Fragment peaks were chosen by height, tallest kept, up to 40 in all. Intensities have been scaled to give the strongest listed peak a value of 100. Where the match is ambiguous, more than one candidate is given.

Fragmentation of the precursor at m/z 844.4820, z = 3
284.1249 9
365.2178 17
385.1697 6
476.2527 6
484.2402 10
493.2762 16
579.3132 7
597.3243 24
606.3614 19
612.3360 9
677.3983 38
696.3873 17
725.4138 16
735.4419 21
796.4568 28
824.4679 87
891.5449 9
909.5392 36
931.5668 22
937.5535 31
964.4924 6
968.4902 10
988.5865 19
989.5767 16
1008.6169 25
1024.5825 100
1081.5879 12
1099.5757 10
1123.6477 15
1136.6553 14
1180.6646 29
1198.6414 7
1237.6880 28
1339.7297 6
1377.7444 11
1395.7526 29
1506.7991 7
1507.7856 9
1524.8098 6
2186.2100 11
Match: ALKPGETVLVQGTGGVSLFALQFAK, 99%
Mods: none
Calculated monoisotopic mass: 2530.4159 Da
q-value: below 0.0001
Organism: Sordaria macrospora
Measured neutral mass: 2530.424 Da
Order taken from the database: A1-V8, G12-T13, F23-K25
Ion assignments:
284.1249 9 int PGE
365.2178 17 y3
385.1697 6 int PGET
476.2527 6 y4-NH3
484.2402 10 int PGETV
493.2762 16 y4
579.3132 7 b6-NH3
597.3243 24 int PGETVL
606.3614 19 y5
612.3360 9 n/a
677.3983 38 y6
696.3873 17 b15-NH3^2
725.4138 16 n/a
735.4419 21 n/a
796.4568 28 b8
824.4679 87 y7
891.5449 9 n/a
909.5392 36 b9
931.5668 22 n/a
937.5535 31 y8
964.4924 6 n/a
968.4902 10 n/a
988.5865 19 n/a
989.5767 16 n/a
1008.6169 25 b10
1024.5825 100 y9
1081.5879 12 n/a
1099.5757 10 n/a
1123.6477 15 y10
1136.6553 14 b11
1180.6646 29 y11
1198.6414 7 n/a
1237.6880 28 y12
1339.7297 6 n/a
1377.7444 11 y14-H2O
1395.7526 29 y14
1506.7991 7 y15-NH3
1507.7856 9 n/a
1524.8098 6 n/a
2186.2100 11 n/a

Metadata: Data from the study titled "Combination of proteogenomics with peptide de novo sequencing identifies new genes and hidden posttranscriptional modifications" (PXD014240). Organism: Sordaria macrospora. Conditions of this sample: strain: R19027 (wild type); genotype: wild type; genome: PRJNA391581; material: mycelium; time: 7 days; medium: BMM liquid medium; method: trypsin digestion, pH 8. Peptides were generated by digestion with trypsin.